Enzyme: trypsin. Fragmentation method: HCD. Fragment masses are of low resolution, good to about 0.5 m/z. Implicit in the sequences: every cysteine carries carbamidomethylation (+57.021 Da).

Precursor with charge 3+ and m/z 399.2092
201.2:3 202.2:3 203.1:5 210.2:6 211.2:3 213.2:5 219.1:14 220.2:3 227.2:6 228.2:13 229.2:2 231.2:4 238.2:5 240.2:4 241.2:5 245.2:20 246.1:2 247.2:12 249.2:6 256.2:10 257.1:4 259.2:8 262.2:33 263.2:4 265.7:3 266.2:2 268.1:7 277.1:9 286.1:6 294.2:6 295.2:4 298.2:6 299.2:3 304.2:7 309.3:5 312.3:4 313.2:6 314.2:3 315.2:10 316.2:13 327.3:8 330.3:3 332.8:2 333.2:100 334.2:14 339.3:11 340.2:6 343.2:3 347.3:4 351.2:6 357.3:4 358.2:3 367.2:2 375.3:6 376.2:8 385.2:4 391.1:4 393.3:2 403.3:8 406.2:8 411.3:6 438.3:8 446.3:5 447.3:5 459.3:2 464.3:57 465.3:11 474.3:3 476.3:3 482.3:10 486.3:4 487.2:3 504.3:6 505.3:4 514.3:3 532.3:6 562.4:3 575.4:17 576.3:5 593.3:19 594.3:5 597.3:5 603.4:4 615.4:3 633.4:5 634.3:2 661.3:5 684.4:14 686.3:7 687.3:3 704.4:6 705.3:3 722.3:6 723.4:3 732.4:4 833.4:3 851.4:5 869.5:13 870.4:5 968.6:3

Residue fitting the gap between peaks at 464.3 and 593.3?
The difference is 129.0, which corresponds to glutamate (E), residue mass 129.0.

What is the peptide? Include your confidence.
VKVFEEMASR
Confidence: 0.99

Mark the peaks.
262.2 y2+
333.2 y3+
464.3 y4+
593.3 y5+
722.3 y6+
869.5 y7+
968.6 y8+
228.2 b2+
327.3 b3+
474.3 b4+
603.4 b5+
732.4 b6+
245.2 y2-NH3+
315.2 y3-H2O+
316.2 y3-NH3+
210.2 b2-H2O+
575.4 a5+ or y5-H2O+
465.3 y4+ isotope
594.3 y5+ isotope
723.4 y6+ isotope
870.4 y7+ isotope

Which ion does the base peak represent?
Ion: y3+. m/z: 333.2. Corresponds to the last 3 residues (ASR), charge 1+.